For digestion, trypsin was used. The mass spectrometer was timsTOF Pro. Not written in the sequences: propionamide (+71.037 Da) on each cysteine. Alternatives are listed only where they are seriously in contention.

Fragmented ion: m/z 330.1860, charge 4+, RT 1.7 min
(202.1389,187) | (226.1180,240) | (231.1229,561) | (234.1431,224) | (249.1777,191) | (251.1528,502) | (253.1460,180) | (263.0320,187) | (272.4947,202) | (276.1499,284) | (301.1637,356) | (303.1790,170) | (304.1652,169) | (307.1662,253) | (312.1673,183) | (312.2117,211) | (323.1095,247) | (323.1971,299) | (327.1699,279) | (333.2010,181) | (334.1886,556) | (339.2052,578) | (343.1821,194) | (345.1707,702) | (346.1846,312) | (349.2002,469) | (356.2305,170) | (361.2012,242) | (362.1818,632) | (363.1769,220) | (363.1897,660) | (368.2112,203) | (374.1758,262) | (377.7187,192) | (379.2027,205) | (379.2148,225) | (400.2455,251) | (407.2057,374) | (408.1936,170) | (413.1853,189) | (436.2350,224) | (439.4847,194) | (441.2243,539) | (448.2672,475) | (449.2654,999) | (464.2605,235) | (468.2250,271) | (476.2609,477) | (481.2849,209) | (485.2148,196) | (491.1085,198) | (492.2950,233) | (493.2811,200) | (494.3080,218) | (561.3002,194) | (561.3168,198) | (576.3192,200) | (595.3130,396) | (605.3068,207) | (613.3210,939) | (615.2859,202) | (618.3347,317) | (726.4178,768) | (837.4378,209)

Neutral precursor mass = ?
Using (m/z − 1.00728) × 4, the mass is 1316.715 Da.

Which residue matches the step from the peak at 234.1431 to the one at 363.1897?
A gap of 129.0466 fits glutamate (E), residue mass 129.0426.

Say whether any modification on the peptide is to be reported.
Negative.

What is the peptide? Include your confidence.
1. TKHPQLHIESK - 98%

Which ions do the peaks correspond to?
613.3210 (y5); 726.4178 (y6); 345.1707 (y3-H2O); 363.1897 (y3); 339.2052 (a3); 476.2609 (y8++); 349.2002 (b3-H2O); 595.3130 (y5-H2O); 307.1662 (y5++); 464.2605 (b4); 234.1431 (y2); 363.1769 (internal-HPQ); 837.4378 (y7-NH3)

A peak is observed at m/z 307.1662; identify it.
For m/z 307.1662, the assignment is y5++: the last 5 residues (HIESK), charge 2+.

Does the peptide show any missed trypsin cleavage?
1 found, after K2.

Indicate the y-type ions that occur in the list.
y2, y3, y5, y6 and y8.